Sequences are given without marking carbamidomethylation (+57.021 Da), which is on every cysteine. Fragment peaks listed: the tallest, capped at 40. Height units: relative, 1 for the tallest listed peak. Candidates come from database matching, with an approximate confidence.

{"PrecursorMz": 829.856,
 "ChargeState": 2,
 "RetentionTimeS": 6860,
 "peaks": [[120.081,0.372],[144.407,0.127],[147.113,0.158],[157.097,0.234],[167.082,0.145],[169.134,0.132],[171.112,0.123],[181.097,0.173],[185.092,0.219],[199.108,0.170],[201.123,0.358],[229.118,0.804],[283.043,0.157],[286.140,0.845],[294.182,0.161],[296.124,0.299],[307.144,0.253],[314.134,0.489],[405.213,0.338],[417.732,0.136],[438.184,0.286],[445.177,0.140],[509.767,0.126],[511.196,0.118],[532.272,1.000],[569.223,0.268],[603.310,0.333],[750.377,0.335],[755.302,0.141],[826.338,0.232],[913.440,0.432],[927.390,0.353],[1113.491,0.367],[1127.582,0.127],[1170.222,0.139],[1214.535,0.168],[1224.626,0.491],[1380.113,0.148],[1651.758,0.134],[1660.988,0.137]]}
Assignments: y(1) 147.113, y(2) 307.144, y(3) 438.184, y(4) 569.223, y(5) 755.302, y(6) 826.338, y(7) 927.390, y(9) 1113.491, y(10) 1214.535, b(2) 185.092, b(3) 314.134, b(4) 445.177, b(2)-H2O 167.082, b(3)-H2O 296.124, a(2) 157.097, a(3) 286.140, internal-VT 201.123
Interpretation: PSEMTSVTAWMMCK
Confidence: 99%
Modified residues: only the fixed ones | Monoisotopic mass: 1657.6972 Da | Explained intensity: 44% | Bonds covered: 11 of 13 | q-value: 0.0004 | Protein's organism: Sparus aurata | Observed mass: 1657.697 Da | Order not shown by the fragments: P1-S2, S6-V7

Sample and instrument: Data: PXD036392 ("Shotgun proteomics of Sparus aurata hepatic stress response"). Species: Sparus aurata. Conditions of this sample: material: liver; trial: net handling; time: 45 days. Proteolytic enzyme: trypsin. What were the spectra measured on? Q Exactive.